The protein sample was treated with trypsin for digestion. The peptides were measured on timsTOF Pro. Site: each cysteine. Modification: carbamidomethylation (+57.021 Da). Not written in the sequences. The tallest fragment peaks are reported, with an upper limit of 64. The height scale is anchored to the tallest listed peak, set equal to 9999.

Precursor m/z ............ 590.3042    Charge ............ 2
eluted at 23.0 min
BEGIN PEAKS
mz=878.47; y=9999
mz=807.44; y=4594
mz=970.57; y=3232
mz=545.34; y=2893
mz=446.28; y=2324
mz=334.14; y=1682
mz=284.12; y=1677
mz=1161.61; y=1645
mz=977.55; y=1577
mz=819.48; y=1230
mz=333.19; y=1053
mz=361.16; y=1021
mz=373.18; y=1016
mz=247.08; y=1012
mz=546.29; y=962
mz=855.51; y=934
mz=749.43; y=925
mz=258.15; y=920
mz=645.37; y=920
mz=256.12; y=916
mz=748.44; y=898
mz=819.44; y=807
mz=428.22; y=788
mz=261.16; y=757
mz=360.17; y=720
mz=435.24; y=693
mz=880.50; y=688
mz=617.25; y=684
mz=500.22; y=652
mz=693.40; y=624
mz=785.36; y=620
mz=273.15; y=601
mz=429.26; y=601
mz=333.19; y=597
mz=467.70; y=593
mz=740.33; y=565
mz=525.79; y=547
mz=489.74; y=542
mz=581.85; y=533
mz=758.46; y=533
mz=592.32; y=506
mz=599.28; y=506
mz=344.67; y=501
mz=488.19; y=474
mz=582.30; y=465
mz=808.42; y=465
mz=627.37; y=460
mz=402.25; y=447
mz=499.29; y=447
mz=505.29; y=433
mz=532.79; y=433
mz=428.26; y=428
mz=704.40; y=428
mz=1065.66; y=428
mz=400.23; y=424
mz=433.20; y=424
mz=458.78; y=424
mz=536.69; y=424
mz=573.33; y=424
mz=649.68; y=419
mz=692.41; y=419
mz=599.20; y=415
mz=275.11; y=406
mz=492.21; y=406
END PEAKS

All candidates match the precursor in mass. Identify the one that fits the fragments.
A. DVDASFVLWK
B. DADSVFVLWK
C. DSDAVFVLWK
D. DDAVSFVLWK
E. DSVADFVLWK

(E)
Matching b and y ions: 6 for A, 6 for B, 7 for C, 6 for D and 10 for E.

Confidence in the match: 99%
What each peak is: {"333.19": "y(2)", "446.28": "y(3)", "545.34": "y(4)", "692.41": "y(5)", "807.44": "y(6)", "878.47": "y(7)", "977.55": "y(8)", "532.79": "y(9)^2", "373.18": "b(4)", "488.19": "b(5)", "428.26": "y(3)-H2O", "284.12": "b(3)-H2O", "617.25": "b(6)-H2O", "258.15": "int. SVA", "334.14": "int. ADF"}